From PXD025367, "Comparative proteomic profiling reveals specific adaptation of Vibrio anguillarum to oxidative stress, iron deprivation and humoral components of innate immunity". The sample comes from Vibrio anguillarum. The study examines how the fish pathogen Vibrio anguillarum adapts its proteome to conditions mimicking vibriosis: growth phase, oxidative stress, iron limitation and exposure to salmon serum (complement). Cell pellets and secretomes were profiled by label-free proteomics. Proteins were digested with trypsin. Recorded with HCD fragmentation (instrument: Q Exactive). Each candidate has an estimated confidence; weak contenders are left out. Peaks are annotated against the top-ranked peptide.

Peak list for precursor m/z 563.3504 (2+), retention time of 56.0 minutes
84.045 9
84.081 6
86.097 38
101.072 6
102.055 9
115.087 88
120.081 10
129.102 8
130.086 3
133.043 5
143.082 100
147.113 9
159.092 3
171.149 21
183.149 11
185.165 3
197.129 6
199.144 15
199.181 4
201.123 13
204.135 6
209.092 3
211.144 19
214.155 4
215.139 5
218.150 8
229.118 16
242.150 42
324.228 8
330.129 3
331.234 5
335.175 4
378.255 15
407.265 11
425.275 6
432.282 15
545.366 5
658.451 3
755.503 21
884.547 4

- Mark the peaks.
  147.11: y1 +K | 218.15: y2 +A | 331.23: y3 +L | 432.28: y4 +T | 545.37: y5 +I | 658.45: y6 +L | 755.50: y7 +P | 378.26: y7^2 | 884.55: y8 +E | 143.08: b1 +[Carbamyl]-V | 242.15: b2 +V | 129.10: y1-18 | 130.09: y1-17 | 201.12: y2-17 | 115.09: a1 | 214.16: a2 | 183.15: internal-PL-28 | 197.13: internal-IT-18 | 211.14: internal-PL | 215.14: internal-IT | 229.12: internal-VE | 324.23: internal-PLI | 425.28: internal-PLIT | 84.05: immonium E-18 | 84.08: immonium K-17 | 86.10: immonium L/I | 102.06: immonium E

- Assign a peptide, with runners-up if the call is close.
  #1 [Carbamyl]-VVEPLITLAK (85%)

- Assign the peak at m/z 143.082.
  The ion b1 gives the peak at m/z 143.082; it corresponds to the first residue (V), charge 1+.

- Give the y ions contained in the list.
  y1, y2, y3, y4, y5, y6, y7 and y8.